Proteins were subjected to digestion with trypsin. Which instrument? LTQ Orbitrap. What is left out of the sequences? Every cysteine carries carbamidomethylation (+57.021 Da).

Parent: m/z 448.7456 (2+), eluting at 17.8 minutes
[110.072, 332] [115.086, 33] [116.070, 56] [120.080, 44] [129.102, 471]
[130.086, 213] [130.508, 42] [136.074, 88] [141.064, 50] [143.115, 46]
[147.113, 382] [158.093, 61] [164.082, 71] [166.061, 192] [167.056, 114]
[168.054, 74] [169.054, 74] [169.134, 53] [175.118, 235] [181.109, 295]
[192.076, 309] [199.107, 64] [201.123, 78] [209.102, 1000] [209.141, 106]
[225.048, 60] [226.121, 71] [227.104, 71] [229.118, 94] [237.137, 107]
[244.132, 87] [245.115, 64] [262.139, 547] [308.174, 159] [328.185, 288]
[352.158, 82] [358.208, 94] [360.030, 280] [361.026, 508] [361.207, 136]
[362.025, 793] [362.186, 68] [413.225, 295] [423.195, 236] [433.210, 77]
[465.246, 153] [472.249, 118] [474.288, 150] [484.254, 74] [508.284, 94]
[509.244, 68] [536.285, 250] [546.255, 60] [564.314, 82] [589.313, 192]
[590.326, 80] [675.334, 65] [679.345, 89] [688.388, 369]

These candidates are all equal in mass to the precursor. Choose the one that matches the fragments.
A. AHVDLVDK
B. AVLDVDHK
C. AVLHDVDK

Answer: A (AHVDLVDK).

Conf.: 99%
Fragment assignments: immonium H = 110.072, y1-H2O = 129.102, y1-NH3 = 130.086, y1 = 147.113, a2 = 181.109, DL-CO internal = 201.123, b2 = 209.102, DL internal = 229.118, y2-H2O = 244.132, y2-NH3 = 245.115, y2 = 262.139, b3 = 308.174, VDL internal = 328.185, HVD internal = 352.158, y3 = 361.207, y7++ = 413.225, b4 = 423.195, HVDL internal = 465.246, y4 = 474.288, a5 = 508.284, b5 = 536.285, y5 = 589.313, y6 = 688.388